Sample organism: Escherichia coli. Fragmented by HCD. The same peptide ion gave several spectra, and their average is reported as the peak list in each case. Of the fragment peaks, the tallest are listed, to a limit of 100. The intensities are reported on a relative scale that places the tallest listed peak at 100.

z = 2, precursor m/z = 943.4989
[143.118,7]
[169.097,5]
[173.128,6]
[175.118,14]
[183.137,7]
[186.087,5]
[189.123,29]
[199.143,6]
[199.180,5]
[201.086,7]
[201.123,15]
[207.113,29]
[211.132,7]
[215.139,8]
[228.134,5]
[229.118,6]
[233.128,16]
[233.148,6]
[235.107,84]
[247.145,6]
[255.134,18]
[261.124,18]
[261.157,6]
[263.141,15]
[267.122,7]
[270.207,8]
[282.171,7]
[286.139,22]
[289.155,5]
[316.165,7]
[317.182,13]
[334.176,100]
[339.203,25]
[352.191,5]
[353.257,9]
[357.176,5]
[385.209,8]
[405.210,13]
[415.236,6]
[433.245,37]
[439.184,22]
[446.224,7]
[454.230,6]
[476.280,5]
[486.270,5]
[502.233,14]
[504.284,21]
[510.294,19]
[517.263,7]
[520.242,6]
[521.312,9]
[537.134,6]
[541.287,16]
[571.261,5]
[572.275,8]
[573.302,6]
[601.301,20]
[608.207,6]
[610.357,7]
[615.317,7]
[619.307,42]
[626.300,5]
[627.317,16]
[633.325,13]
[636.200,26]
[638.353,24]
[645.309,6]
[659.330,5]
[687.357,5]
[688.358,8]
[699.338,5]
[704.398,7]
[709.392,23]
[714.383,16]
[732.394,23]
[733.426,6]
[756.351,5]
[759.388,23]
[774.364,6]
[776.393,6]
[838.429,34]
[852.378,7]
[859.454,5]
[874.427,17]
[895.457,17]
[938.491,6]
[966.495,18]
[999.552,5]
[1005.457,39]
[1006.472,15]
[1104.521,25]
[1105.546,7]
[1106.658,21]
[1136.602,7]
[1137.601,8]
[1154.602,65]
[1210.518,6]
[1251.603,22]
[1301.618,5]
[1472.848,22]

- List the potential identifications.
  SFVVADIPGLIEGAAEGAGL
How sure: high

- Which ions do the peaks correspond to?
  [(186.09, "internal GAG"), (189.12, "y2"), (207.11, "a2"), (235.11, "b2"), (286.14, "internal VAD"), (316.17, "b3-18"), (317.18, "y4"), (334.18, "b3"), (385.21, "internal VVAD"), (415.24, "b4-18"), (433.25, "b4"), (446.22, "y5"), (476.28, "a5"), (486.27, "b5-18"), (504.28, "b5"), (510.29, "internal PGLIE"), (517.26, "y6"), (601.30, "b6-18"), (619.31, "b6"), (627.32, "y8-18"), (704.40, "a7"), (714.38, "b7-18"), (732.39, "b7"), (756.35, "y9-18"), (774.36, "y9"), (999.55, "b10"), (1136.60, "y13-18"), (1137.60, "y13-18 13C"), (1154.60, "y13")]

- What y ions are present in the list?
  y2, y4, y5, y6, y9 and y13.

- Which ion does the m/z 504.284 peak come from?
  Identity of m/z 504.284: b5 - the first 5 residues (SFVVA), charge 1+.

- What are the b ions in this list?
  b2, b3, b4, b5, b6, b7 and b10.